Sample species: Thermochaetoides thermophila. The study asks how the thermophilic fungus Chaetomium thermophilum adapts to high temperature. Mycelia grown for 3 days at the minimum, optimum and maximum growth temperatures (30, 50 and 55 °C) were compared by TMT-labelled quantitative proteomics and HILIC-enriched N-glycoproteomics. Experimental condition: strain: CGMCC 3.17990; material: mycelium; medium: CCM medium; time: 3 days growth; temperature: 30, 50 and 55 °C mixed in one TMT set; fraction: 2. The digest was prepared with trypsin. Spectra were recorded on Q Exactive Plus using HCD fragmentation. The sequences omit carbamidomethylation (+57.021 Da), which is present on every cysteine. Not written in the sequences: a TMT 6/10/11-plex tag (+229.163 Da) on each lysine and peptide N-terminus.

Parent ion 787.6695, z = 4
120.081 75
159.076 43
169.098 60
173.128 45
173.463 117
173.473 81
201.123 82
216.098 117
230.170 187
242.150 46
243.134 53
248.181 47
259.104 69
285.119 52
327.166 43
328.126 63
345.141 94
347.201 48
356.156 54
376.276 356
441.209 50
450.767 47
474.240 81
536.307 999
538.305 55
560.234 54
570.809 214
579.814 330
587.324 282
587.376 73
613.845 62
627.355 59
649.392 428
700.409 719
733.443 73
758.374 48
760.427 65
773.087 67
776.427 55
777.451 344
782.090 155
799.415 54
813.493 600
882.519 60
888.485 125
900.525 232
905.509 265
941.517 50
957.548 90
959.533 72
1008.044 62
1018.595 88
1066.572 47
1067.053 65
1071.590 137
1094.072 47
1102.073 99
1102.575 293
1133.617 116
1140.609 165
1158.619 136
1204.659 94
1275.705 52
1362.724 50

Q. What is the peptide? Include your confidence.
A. DELILSGNSLEAVSQSAADIQQICK
Match confidence: 0.99
Close rivals: none found

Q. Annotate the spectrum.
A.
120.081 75 unknown
159.076 43 int SA
169.098 60 unknown
173.128 45 int LS-CO
173.463 117 unknown
173.473 81 unknown
201.123 82 int LS
216.098 117 int SQ
230.170 187 whole tag
242.150 46 int IQ
243.134 53 int EL
248.181 47 unknown
259.104 69 int SGN
285.119 52 unknown
327.166 43 unknown
328.126 63 unknown
345.141 94 int SAAD
347.201 48 unknown
356.156 54 unknown
376.276 356 y1
441.209 50 unknown
450.767 47 unknown
474.240 81 b2
536.307 999 y2
538.305 55 unknown
560.234 54 unknown
570.809 214 unknown
579.814 330 unknown
587.324 282 b3
587.376 73 unknown
613.845 62 unknown
627.355 59 unknown
649.392 428 y3
700.409 719 b4
733.443 73 unknown
758.374 48 unknown
760.427 65 y4-NH3
773.087 67 unknown
776.427 55 unknown
777.451 344 y4
782.090 155 unknown
799.415 54 unknown
813.493 600 b5
882.519 60 b6-H2O
888.485 125 y5-NH3
900.525 232 b6
905.509 265 y5
941.517 50 unknown
957.548 90 b7
959.533 72 unknown
1008.044 62 unknown
1018.595 88 y6
1066.572 47 unknown
1067.053 65 unknown
1071.590 137 b8
1094.072 47 unknown
1102.073 99 unknown
1102.575 293 unknown
1133.617 116 y7
1140.609 165 b9-H2O
1158.619 136 b9
1204.659 94 y8
1275.705 52 y9
1362.724 50 y10

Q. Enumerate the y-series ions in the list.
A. y1, y2, y3, y4, y5, y6, y7, y8, y9 and y10.

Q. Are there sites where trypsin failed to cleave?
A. It has none.